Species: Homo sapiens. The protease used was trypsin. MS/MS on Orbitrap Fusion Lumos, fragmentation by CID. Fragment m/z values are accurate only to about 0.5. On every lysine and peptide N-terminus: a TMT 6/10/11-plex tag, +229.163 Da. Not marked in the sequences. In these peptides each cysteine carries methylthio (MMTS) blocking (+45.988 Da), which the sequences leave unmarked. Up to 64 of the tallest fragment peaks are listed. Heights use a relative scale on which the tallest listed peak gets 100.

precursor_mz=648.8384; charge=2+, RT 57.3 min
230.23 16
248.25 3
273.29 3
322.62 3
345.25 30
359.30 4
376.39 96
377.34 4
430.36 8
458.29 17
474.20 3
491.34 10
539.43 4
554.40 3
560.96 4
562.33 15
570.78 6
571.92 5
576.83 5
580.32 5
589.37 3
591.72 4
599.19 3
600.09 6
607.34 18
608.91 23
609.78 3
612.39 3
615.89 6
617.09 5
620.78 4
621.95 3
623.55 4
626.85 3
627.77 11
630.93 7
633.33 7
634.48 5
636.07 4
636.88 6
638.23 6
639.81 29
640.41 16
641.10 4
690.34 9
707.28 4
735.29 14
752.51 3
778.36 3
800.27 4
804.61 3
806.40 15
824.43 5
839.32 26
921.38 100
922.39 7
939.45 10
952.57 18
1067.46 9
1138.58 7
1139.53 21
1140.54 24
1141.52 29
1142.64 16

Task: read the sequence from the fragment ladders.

The precursor ion (m/z 648.8384, charge 2+) has a neutral mass of 1295.662 Da.

Starting from water plus a proton (19.018), the y series reads from the C-terminus:
y1 376.39: +357.37 = K(+229.16)
y2 491.34: +114.95 = D
y3 562.33: +70.99 = A
y4 690.34: +128.01 = Q
y5 839.32: +148.98 = C(+45.99)
y6 952.57: +113.25 = L/I
How far from the last y ion to MH+? 344.10 = D with the terminal +229.16

b ladder (N-terminus first), start = proton (1.007):
b1 345.25: +344.24 = D with the terminal +229.16
b2 458.29: +113.04 = L/I
b3 607.34: +149.05 = C(+45.99)
b4 735.29: +127.95 = Q
b5 806.40: +71.11 = A
b6 921.38: +114.98 = D
Final b -> MH+ less water: 357.28 = K(+229.16)

The matched sequence, DLCQADK, has a theoretical mass of 1295.662 Da. These steps cannot tell L from I.

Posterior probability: 0.99
Peak identities:
b1 345.25
y1-NH3 359.30
y1 376.39
y1 isotope 377.34
a2 430.36
b2 458.29
y2-NH3 474.20
y2 491.34
y3 562.33
b3-H2O 589.37
b3 607.34
parent-H2O^2+ 639.81
y4 690.34
b4 735.29
a5 778.36
b5 806.40
y5 839.32
b6 921.38
b6 isotope 922.39
y6 952.57